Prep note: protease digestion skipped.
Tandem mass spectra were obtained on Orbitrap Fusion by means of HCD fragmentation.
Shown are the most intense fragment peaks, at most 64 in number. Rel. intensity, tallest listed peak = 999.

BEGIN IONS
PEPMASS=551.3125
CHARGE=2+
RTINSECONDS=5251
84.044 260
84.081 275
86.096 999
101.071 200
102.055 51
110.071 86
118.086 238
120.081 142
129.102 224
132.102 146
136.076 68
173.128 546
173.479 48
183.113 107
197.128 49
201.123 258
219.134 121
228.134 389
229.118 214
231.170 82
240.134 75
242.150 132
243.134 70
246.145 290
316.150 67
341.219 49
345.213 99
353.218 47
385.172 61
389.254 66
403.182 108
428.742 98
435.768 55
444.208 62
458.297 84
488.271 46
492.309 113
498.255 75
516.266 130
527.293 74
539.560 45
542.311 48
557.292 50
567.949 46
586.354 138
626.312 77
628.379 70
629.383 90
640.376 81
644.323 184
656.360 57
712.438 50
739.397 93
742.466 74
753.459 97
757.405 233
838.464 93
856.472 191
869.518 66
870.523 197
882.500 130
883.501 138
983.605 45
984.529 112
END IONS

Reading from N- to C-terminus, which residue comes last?
That is valine (V).

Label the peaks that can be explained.
84.044 -> imm. Q-NH3, 86.096 -> imm. L/I, 101.071 -> imm. Q, 118.086 -> y1, 173.128 -> a2, 183.113 -> b2-H2O, 201.123 -> b2, 228.134 -> y2-H2O, 229.118 -> y2-NH3, 242.150 -> internal-IQ, 246.145 -> y2, 316.150 -> internal-LSD, 341.219 -> internal-QIV, 345.213 -> y3, 385.172 -> b4-H2O, 403.182 -> b4, 444.208 -> internal-SDIQ, 458.297 -> y4, 488.271 -> a5, 498.255 -> b5-H2O, 516.266 -> b5, 542.311 -> precursor-H2O^2, 586.354 -> y5, 626.312 -> b6-H2O, 644.323 -> b6, 739.397 -> b7-H2O, 757.405 -> b7, 838.464 -> b8-H2O, 856.472 -> b8, 984.529 -> b9

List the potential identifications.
{"SLSDIQIVQV": "confident"}